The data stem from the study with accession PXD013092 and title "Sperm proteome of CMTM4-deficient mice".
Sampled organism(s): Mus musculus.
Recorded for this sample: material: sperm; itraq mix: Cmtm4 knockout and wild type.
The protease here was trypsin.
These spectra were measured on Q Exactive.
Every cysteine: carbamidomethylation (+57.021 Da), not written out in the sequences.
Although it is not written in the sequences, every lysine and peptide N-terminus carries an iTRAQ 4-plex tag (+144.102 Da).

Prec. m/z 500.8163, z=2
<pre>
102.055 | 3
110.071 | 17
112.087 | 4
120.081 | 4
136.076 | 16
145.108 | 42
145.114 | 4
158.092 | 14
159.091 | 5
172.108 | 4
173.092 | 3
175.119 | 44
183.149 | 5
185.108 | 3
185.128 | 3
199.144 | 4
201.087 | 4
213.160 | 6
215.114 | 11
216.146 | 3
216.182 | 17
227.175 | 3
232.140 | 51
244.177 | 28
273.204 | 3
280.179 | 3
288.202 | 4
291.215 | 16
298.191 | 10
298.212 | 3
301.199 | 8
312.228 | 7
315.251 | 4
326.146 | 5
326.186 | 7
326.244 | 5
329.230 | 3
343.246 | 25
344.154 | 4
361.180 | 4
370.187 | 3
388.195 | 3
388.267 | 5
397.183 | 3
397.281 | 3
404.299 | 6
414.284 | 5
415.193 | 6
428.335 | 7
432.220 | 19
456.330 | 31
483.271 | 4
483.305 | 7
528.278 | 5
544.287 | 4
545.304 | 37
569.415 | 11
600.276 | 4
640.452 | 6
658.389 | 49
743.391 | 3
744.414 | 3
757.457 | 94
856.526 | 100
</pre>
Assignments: 175.119: y1; 232.140: y2; 361.180: y3; 432.220: y4; 545.304: y5; 658.389: y6; 757.457: y7; 244.177: b1; 343.246: b2; 456.330: b3; 569.415: b4; 640.452: b5; 158.092: y1-17; 215.114: y2-17; 344.154: y3-17; 415.193: y4-17; 528.278: y5-17; 216.182: a1; 315.251: a2; 428.335: a3; 173.092: internal AE-28; 185.128: internal LA; 201.087: internal AE; 213.160: internal VL; 227.175: internal LL; 298.212: internal LLA; 326.244: internal VLL; 397.281: internal VLLA; 102.055: immonium E; 112.087: immonium R-17; 145.108: whole tag
Assignment: VVLLAEGR
How sure: 0.98
Competing matches: nothing close
PTMs: only the fixed ones
Molecular formula: C42[13C]3H81N12[15N]O12
Theoretical neutral mass: 999.6199 Da
Matched intensity: 66%
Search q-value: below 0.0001
Measured neutral mass: 999.618 Da
Order not shown by the fragments: none